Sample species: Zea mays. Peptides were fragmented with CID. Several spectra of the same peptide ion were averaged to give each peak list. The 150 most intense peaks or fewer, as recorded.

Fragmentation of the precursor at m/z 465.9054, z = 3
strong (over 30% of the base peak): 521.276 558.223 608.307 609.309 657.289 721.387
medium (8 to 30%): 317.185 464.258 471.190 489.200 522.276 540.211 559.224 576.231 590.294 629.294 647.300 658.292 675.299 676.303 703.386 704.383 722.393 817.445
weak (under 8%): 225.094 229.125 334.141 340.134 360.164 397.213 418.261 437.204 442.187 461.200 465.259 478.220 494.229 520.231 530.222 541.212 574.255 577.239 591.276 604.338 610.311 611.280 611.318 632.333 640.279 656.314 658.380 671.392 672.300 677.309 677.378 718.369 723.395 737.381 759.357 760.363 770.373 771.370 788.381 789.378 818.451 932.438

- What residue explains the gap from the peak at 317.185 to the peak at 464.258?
  The residue matching the gap of 147.073 is phenylalanine (F), residue mass 147.068.

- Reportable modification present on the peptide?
  No, none.

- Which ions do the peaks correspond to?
  317.185 y3 +AAR, 464.258 y4 +F, 521.276 y5 +G, 608.307 y6 +S, 721.387 y7 +L, 225.094 b2 +HS, 489.200 b4 +YT, 576.231 b5 +S, 675.299 b6 +V, 788.381 b7 +L, 932.438 b9 +SG, 611.280 b12++ +FAA, 229.125 y2-NH3, 590.294 y6-H2O, 591.276 y6-NH3, 703.386 y7-H2O, 471.190 b4-H2O, 558.223 b5-H2O, 657.289 b6-H2O, 770.373 b7-H2O, 360.164 a3, 461.200 a4, 647.300 a6, 465.259 y4 M+1, 522.276 y5 M+1, 559.224 b5-H2O M+1, 577.239 b5 M+1, 609.309 y6 M+1, 610.311 y6 M+2, 611.318 y6 M+3, 658.292 b6-H2O M+1, 676.303 b6 M+1, 677.309 b6 M+2, 722.393 y7 M+1, 723.395 y7 M+2, 771.370 b7-H2O M+1, 789.378 b7 M+1

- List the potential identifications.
  HSYTSVLSGFAAR [almost certain]

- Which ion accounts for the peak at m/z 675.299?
  m/z 675.299 is b6: the first 6 residues (HSYTSV), charge 1+.